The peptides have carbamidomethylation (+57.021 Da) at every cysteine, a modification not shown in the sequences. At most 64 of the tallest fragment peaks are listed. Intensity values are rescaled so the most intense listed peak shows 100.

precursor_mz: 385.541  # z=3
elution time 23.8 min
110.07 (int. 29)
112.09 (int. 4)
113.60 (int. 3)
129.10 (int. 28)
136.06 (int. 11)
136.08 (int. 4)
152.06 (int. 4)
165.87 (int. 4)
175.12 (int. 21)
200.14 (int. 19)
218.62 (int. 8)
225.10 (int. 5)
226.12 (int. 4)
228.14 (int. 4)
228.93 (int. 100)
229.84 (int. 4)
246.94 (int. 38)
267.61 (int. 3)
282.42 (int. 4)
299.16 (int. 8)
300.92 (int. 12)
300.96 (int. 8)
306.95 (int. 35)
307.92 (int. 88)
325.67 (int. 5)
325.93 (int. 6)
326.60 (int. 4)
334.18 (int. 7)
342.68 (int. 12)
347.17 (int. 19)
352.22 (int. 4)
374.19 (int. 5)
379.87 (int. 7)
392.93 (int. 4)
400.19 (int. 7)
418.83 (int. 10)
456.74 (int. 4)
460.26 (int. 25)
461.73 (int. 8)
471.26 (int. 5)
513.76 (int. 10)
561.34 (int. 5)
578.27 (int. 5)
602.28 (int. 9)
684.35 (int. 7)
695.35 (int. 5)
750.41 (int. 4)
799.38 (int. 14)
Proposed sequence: KNLDSHLGDR (99%)
Modifications: none; Elemental formula: C47H79N17O17; Calculated monoisotopic mass: 1153.5840 Da; Explained intensity: 28%; Bond coverage: 8 of 9; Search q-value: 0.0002; Organism: Brochothrix thermosphacta; Precursor neutral mass: 1153.601 Da; Order not shown by the fragments: G8-D9
Explained peaks:
175.12  y1 +R
347.17  y3 +GD
460.26  y4 +L
299.16  y5(2+) +H
684.35  y6 +S
342.68  y6(2+)
799.38  y7 +D
400.19  y7(2+)
456.74  y8(2+) +L
513.76  y9(2+) +N
471.26  b4
695.35  b6 +SH
226.12  b2-NH3
379.87  precursor-NH3(3+)
110.07  Imm-H
112.09  Imm-R-NH3

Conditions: Recorded for this sample: material: bacterial cells; medium: meat simulation medium; time: exponential growth phase. The peptides result from digestion with trypsin. Fragmentation: HCD; instrument: Q Exactive HF-X.